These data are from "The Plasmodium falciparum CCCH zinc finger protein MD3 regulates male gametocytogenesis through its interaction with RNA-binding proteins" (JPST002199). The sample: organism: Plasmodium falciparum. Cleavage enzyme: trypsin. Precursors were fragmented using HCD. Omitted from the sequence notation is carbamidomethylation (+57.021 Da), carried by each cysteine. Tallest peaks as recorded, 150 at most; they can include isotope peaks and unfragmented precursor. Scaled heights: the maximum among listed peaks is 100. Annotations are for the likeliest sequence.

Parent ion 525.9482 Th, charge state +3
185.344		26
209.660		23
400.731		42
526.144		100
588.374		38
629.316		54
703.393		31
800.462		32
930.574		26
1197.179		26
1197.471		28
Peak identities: y5+ at 588.374; y7++ +PD at 400.731; b5+ at 629.316
Call: KEEELFPDLIQSK (confidence 0.90)
Error: +2.3 ppm | Neutral mass: 1574.823 Da